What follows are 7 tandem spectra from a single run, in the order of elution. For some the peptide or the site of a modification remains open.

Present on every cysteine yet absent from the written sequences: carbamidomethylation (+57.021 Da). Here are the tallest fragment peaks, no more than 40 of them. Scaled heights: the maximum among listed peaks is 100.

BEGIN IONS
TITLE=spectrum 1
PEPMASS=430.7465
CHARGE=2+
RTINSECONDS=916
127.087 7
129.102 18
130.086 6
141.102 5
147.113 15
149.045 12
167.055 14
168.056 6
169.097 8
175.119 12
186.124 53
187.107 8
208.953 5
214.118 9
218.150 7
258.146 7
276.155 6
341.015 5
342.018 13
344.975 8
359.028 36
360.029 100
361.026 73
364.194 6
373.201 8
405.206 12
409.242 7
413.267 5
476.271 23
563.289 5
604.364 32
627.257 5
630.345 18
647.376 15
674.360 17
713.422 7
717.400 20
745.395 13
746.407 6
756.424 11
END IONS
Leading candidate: NVK(+43.01)SLEK
ID confidence: 90%
Mods: carbamylation on K3
Molecular formula: C36H65N11O13
Calculated mass: 859.4763 Da
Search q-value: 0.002
Ion assignments:
ion	m/z
y1-H2O	129.102
y1-NH3	130.086
y1	147.113
a2	186.124
b2	214.118
y2-H2O	258.146
y2	276.155
y4	476.271
y5-NH3	630.345
y5	647.376

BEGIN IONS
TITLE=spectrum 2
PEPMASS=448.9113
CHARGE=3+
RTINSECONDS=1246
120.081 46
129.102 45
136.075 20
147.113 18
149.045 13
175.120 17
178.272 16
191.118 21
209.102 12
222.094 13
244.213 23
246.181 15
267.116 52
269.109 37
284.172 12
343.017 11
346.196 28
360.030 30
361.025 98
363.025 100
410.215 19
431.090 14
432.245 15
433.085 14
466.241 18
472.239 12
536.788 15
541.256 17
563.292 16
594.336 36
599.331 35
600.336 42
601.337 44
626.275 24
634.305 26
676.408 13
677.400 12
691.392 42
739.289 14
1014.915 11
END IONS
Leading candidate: TK(+43.01)HMLPSGFRK
ID confidence: 45%
Next best: (+43.01)-TKHMLPSGFRK (confidence 40%)
Localization is not certain.
Ion assignments (top candidate):
ion	m/z
imm F	120.081
y1-H2O	129.102
y1	147.113
y6++	346.196
b3	410.215
y9++	536.788
b4	541.256
y5	594.336
y6	691.392

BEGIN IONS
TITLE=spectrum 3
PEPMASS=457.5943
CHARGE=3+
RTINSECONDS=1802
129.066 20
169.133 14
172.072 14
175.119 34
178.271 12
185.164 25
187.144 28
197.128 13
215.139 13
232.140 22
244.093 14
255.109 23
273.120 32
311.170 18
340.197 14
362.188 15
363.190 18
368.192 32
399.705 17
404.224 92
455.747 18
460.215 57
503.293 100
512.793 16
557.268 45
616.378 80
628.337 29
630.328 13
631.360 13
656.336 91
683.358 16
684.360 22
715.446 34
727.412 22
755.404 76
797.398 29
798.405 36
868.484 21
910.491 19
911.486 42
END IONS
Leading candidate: TRSDPVVIVSAAR
ID confidence: 99%
Mods: none
Molecular formula: C58H103N19O19
Calculated mass: 1369.7678 Da
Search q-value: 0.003
Ion assignments:
ion	m/z
internal-PV-CO	169.133
y1	175.119
internal-PV	197.128
y4	404.224
b4	460.215
y5	503.293
b5	557.268
y6	616.378
a6	628.337
b6	656.336
y7	715.446
a7	727.412
b7	755.404
b8	868.484

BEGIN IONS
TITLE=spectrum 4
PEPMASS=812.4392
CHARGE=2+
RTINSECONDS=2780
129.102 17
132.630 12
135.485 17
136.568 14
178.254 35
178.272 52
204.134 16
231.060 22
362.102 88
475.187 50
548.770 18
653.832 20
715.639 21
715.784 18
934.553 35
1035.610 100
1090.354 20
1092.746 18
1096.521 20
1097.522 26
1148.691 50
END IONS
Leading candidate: DDMLITGGRHPLLGK picked at isotope +1
ID confidence: 99%
Mods: none
Molecular formula: C70H119N21O21S
Calculated mass: 1621.8610 Da
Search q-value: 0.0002
Ion assignments:
ion	m/z
y1-H2O	129.102
y2	204.134
b2	231.060
b3	362.102
b4	475.187
b10++	548.770
b12++	653.832
y9	934.553
y10	1035.610
b10	1096.521
b10 13C	1097.522
y11	1148.691

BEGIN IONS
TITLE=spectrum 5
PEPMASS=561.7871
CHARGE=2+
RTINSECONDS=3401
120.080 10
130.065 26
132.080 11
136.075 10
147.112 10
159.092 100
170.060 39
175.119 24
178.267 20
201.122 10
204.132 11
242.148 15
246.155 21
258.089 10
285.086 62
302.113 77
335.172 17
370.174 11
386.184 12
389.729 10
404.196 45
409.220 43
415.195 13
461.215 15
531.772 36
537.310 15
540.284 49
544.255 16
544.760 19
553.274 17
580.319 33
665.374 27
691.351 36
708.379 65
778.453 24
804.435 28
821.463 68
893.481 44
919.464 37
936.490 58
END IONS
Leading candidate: WDIQK(+43.01)YAR
ID confidence: 90%
Mods: carbamylation on K5
Molecular formula: C51H75N15O14
Calculated mass: 1121.5618 Da
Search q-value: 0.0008
Ion assignments:
ion	m/z
imm Y	136.075
imm W	159.092
y1	175.119
internal-IQ	242.148
y2	246.155
b2	302.113
internal-K(+43.01)Y	335.172
y3	409.220
b3	415.195
precursor-NH3++	553.274
y4	580.319
y5-NH3	691.351
y5	708.379
y6-NH3	804.435
y6	821.463
y7-NH3	919.464
y7	936.490

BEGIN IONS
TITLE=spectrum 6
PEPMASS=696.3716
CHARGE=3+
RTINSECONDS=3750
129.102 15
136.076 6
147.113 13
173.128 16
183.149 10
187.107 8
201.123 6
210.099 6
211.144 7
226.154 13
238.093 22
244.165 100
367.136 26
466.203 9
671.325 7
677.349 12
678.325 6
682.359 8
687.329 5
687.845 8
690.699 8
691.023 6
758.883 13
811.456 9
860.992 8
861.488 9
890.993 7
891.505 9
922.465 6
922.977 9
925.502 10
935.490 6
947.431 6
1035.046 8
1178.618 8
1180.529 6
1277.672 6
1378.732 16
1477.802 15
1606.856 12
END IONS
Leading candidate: (+43.01)-GHEVTVLRPSAYYVLDPK
ID confidence: 35%
Ion assignments:
ion	m/z
y1-H2O	129.102
imm Y	136.076
y1	147.113
internal-VT-CO	173.128
internal-VT	201.123
a2	210.099
y2-H2O	226.154
b2	238.093
y2	244.165
b3	367.136
b4	466.203
b12++	677.349
precursor-NH3+++	690.699
b13++	758.883
y14++	811.456
y15++	860.992
y15++ 13C	861.488
b16++	922.465
y16++	925.502
b8	935.490

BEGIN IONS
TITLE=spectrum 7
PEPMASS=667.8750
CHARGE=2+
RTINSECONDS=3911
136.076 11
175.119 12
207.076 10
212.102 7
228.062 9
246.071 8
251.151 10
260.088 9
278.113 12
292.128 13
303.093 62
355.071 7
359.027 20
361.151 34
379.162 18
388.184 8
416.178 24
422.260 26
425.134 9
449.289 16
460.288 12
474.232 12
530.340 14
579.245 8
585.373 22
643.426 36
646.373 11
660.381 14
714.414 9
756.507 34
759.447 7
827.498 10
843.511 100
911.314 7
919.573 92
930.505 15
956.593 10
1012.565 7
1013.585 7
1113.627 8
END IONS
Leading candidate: (+43.01)-SDGIYIINLKR
ID confidence: 90%
Mods: carbamylation on the N-terminus
Molecular formula: C59H99N17O18
Calculated mass: 1333.7354 Da
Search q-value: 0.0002
Ion assignments:
ion	m/z
imm Y	136.076
y1	175.119
b2-H2O	228.062
b2	246.071
b3	303.093
a4	388.184
b4	416.178
y7++	460.288
y4	530.340
b5	579.245
y5	643.426
y6	756.507
y7	919.573

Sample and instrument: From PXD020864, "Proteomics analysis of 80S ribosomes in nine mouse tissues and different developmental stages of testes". Species: Mus musculus. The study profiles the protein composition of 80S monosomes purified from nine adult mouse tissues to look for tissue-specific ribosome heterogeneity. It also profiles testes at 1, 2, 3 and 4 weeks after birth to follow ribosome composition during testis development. Sample details: material: liver; time: adult; extract: 80S ribosome (monosome) proteins. Cleavage enzyme: trypsin. Fragmentation by HCD; spectra measured on Orbitrap Fusion Lumos.